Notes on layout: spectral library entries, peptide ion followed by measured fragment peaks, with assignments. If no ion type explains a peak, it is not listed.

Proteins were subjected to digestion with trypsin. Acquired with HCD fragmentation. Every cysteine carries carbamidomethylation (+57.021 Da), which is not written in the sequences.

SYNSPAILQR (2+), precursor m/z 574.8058
174.087 [6.9] internal NS-28, 175.118 [21.0] y(1), 202.082 [6.7] internal NS, 223.107 [96.7] a(2), 242.147 [4.1] internal LQ
251.102 [20.8] b(2), 303.178 [5.2] y(2), 349.221 [18.0] y(6)^2+, 365.145 [7.3] b(3), 416.263 [9.3] y(3)
441.245 [5.0] y(8)-17^2+, 529.352 [6.2] y(4), 600.390 [10.1] y(5), 697.433 [100.0] y(6), 784.465 [28.3] y(7)
881.494 [17.4] y(8)-17, 898.506 [46.1] y(8)
Estimated probability: 99%

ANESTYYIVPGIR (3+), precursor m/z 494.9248
169.061 [2.4] b(2)-17, 175.119 [14.5] y(1), 186.088 [4.7] b(2), 221.642 [11.4] y(4)^2+, 254.150 [2.5] internal VPG
345.225 [8.8] y(3), 425.251 [14.2] y(4)-17, 442.277 [100.0] y(4), 541.344 [18.4] y(5), 648.258 [1.9] b(6)-18
654.428 [14.2] y(6), 666.277 [2.5] b(6), 812.314 [6.5] b(7)-17, 817.497 [5.0] y(7)
Estimated probability: 99%